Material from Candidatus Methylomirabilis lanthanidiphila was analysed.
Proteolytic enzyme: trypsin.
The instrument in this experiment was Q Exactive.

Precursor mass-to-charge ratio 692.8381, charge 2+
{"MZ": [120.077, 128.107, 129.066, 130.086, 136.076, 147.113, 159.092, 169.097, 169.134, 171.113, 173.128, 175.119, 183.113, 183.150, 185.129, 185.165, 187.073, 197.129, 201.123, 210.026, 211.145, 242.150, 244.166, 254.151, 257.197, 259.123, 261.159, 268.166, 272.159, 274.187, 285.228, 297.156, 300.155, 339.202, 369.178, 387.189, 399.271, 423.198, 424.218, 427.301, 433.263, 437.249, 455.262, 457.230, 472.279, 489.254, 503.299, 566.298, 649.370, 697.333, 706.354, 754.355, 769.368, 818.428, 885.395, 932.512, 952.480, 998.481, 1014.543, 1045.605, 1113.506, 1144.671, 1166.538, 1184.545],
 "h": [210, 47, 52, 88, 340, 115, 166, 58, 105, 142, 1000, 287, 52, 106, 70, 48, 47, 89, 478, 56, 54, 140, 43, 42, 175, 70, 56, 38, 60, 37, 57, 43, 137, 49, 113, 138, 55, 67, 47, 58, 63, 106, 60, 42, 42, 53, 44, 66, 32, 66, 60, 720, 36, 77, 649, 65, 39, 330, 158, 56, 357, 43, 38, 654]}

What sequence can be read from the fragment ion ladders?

For precursor m/z 692.8381 and charge 2+: neutral mass 1383.662 Da.

y ladder, read from the C-terminal end, beginning with water plus a proton (19.018):
y1 175.119: +156.101 = R
y2 274.187: +99.068 = V
y3 437.249: +163.062 = Y
y4 566.298: +129.049 = E
y5 697.333: +131.035 = M
y6 754.355: +57.022 = G
y7 885.395: +131.040 = M
y8 998.481: +113.086 = L/I
y9 1113.506: +115.025 = D
y10 1184.545: +71.039 = A
Step from the final y ion to the whole peptide (MH+): 200.12 = a gap, perhaps L/I + S, or T + V

b series, N-terminal residue first, counted from a proton (1.007):
b2 201.123: +200.116 = a gap, perhaps L/I + S, or T + V
b3 272.159: +71.036 = A
b4 387.189: +115.030 = D

So far the sequence reads <200.116>ADLMGMEYVR, with masses in place of the unread parts. L is written for L/I.

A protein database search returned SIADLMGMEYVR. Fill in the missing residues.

- SI: calculated 200.116, observed 200.116
Total: 1383.653 Da calculated, 1383.662 Da from the precursor.

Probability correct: 0.99
Ion assignments:
imm Y: 136.076
a2: 173.128
y1: 175.119
b2-H2O: 183.113
int IA: 185.129
int AD: 187.073
b2: 201.123
a3: 244.166
b3-H2O: 254.151
b3: 272.159
y2: 274.187
int IAD: 300.155
b4-H2O: 369.178
b4: 387.189
y3: 437.249
y4: 566.298
y5: 697.333
y6: 754.355
y7: 885.395
y8: 998.481
y9: 1113.506
y10-H2O: 1166.538
y10: 1184.545